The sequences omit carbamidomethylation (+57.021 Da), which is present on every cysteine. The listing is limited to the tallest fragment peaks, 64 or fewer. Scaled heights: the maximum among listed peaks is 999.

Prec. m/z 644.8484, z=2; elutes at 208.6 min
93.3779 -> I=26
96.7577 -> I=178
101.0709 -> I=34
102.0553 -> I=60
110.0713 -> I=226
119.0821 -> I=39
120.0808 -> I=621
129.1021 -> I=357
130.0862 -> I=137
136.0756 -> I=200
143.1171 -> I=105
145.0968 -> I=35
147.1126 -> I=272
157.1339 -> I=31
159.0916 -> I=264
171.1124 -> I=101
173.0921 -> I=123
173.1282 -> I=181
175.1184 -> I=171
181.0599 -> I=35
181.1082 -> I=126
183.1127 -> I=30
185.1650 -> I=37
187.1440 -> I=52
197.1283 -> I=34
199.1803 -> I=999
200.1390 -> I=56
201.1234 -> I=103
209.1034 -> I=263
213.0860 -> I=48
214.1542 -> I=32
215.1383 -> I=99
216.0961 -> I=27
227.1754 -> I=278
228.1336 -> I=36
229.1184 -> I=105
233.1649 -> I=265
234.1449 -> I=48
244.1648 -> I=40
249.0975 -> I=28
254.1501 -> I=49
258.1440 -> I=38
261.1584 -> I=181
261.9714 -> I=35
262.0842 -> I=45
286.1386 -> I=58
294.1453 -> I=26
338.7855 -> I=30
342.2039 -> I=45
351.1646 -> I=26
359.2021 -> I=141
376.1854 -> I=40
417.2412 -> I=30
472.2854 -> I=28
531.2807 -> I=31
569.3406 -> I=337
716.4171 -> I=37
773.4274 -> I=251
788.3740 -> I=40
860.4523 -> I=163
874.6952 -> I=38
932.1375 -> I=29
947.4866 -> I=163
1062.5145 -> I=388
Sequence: LIDSSGFPLPSR
How sure: high
Chemical formula: C58H93N15O18
Calculated monoisotopic mass: 1287.6823 Da
Mass error: -0.0 ppm
Share of listed intensity explained: 47%
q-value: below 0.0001
Order taken from the database: P10-S11
Ion assignments:
175.1184,y1
359.2021,y3
472.2854,y4
569.3406,y5
716.4171,y6
773.4274,y7
860.4523,y8
947.4866,y9
1062.5145,y10
227.1754,b2
342.2039,b3
199.1803,a2
201.1234,internal ID-CO
229.1184,internal ID
120.0808,Imm-F

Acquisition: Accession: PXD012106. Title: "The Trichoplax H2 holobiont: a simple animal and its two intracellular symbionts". The sample comes from Trichoplax sp. H2. Sample conditions: material: whole animals. Proteolytic enzyme: trypsin. Spectra were recorded on Q Exactive using HCD fragmentation.